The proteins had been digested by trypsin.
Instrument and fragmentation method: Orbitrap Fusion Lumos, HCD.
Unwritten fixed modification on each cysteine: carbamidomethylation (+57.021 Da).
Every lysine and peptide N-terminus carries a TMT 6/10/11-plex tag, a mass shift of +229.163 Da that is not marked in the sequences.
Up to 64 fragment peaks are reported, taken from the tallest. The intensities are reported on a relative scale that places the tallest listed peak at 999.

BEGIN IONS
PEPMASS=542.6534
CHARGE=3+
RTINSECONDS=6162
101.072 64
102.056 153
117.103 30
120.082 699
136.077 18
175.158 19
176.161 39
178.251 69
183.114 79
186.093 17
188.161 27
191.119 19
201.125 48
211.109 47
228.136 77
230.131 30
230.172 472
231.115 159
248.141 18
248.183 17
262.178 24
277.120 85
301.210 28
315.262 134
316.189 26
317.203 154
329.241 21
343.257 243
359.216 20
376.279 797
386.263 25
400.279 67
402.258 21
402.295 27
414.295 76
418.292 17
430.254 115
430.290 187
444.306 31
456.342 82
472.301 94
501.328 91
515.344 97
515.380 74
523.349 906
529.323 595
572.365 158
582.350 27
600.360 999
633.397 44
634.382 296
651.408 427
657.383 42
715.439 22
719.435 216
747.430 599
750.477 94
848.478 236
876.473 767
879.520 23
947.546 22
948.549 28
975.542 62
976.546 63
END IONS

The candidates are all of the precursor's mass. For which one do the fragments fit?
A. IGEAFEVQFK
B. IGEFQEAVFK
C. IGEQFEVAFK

A, IGEAFEVQFK.

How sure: 99%
Peak assignments: 376.279: y1+, 523.349: y2+, 262.178: y2++, 651.408: y3+, 750.477: y4+, 879.520: y5+, 343.257: b1+, 400.279: b2+, 529.323: b3+, 600.360: b4+, 747.430: b5+, 876.473: b6+, 975.542: b7+, 633.397: y3-H2O+, 634.382: y3-NH3+, 582.350: b4-H2O+, 315.262: a1+, 501.328: a3+, 572.365: a4+, 719.435: a5+, 848.478: a6+, 947.546: a7+, 228.136: int(VQ), 277.120: int(FE), 101.072: imm Q, 102.056: imm E, 120.082: imm F, 230.172: cleaved tag, 976.546: b7+ iso1